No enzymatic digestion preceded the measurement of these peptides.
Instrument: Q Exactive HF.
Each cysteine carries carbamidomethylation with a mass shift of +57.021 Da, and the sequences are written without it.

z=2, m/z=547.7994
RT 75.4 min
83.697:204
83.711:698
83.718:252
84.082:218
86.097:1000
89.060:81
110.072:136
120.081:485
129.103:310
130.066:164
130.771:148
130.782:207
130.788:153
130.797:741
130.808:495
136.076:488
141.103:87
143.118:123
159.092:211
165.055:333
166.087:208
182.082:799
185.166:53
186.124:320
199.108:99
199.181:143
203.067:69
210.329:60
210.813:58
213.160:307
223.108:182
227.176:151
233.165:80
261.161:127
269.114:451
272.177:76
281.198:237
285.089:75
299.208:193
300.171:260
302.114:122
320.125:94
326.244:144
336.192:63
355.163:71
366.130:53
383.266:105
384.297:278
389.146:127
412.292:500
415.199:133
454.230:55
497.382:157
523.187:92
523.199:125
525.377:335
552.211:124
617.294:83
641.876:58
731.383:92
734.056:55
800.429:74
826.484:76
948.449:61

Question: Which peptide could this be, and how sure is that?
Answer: GKLIIWDSY (99%)

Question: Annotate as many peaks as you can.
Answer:
mz,ion
86.097,imm. L/I
182.082,y1
412.292,b4
136.076,imm. Y
269.114,y2
525.377,b5
186.124,b2
384.297,a4
281.198,b3-H2O
84.082,imm. K-NH3
159.092,imm. W
299.208,b3
497.382,a5
415.199,IWD internal
389.146,WDS internal
552.211,y4-H2O
826.484,b7
366.130,y3-H2O

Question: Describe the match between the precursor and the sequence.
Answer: Expected m/z 547.7977; deviation +3.1 ppm.

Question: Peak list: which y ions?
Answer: y1 and y2.

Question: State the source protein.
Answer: Guanine nucleotide-binding protein G(I)/G(S)/G(T) subunit beta-2 (GNB2, P62879), residues 77 to 85; it is shared, with other genes numbering 2.